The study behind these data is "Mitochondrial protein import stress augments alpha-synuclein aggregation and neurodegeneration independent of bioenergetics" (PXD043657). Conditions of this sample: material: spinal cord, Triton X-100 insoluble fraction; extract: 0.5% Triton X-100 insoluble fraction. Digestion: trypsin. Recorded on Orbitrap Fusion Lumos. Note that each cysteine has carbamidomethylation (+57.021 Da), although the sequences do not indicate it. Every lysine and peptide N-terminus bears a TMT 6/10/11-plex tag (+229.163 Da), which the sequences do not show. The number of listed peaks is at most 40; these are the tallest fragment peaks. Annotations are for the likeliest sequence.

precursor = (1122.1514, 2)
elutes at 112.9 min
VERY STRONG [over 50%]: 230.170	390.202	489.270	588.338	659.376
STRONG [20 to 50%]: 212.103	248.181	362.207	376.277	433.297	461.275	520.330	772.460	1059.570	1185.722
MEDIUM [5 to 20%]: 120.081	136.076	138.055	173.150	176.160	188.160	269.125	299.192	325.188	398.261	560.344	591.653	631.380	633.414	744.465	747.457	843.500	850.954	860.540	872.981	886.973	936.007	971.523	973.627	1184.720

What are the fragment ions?
y1 +K: 376.277
y2 +G: 433.297
y3 +S: 520.330
y4 +L: 633.414
y5 +N: 747.457
y6 +L: 860.540
y7 +I: 973.627
y9 +PN: 1184.720
b1 +C: 390.202
b2 +V: 489.270
b3 +V: 588.338
b4 +A: 659.376
b5 +L: 772.460
b6 +A: 843.500
b8 +TD: 1059.570
a1: 362.207
a2: 461.275
a3: 560.344
a4: 631.380
a5: 744.465
internal PN: 212.103
internal PNI: 325.188
cleaved tag: 230.170
y9 isotope: 1185.722

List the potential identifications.
1. CVVALATDPNILNLSGK [99%]